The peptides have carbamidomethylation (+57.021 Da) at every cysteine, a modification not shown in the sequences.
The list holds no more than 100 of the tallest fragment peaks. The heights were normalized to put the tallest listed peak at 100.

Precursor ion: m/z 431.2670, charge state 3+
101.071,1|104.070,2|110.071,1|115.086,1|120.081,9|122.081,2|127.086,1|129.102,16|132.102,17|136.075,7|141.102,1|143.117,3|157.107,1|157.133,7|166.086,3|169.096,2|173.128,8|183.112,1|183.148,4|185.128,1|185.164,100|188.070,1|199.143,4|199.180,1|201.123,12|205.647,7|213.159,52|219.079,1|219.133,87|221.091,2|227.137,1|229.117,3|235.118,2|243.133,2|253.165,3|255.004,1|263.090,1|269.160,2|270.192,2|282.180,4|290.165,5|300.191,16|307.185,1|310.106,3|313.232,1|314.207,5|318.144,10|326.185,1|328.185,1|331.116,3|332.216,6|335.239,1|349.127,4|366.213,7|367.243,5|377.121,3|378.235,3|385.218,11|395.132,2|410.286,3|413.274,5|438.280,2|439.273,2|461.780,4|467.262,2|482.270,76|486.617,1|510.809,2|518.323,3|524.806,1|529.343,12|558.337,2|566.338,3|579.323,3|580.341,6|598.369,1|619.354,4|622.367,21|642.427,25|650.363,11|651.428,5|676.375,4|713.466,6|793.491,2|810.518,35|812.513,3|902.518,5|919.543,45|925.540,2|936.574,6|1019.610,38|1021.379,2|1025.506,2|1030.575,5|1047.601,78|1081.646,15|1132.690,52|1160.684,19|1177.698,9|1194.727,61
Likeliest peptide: PLRDPALRQLL, secure
Elemental formula: C58H102N18O15
Matched intensity: 56%
Bond coverage: 10 of 10
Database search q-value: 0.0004
Observed mass: 1290.779 Da
Assignments:
ion	m/z
immonium Q	101.07
y1	132.10
internal PA-28	141.10
internal AL-28	157.13
internal PA	169.10
a2	183.15
internal AL	185.13
internal LR	270.19
internal PAL	282.18
b5^2+	290.17
b3	367.24
internal LRD	385.22
internal PALR	438.28
b4	482.27
y4	529.34
internal PALRQ	566.34
b5	579.32
a6	622.37
y5	642.43
b6	650.36
y6	713.47
y7-17	793.49
y7	810.52
b8-17	902.52
b8	919.54
y8	925.54
a9	1019.61
b9-17	1030.58
b9	1047.60
y9	1081.65
a10	1132.69
b10	1160.68
y10-17	1177.70
y10	1194.73

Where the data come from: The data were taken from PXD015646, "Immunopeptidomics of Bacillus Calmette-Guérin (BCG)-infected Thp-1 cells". Recorded for this sample: organism: Homo sapiens infected with Mycobacterium bovis BCG; strain: THP-1; material: macrophage-like cells (PMA-differentiated); treatment: infection with BCG-GFP; extract: HLA class I-bound peptides (W6/32 immunoprecipitation); fraction: pooled odd HPLC fractions. Protease: none. Measured on Orbitrap Fusion Lumos.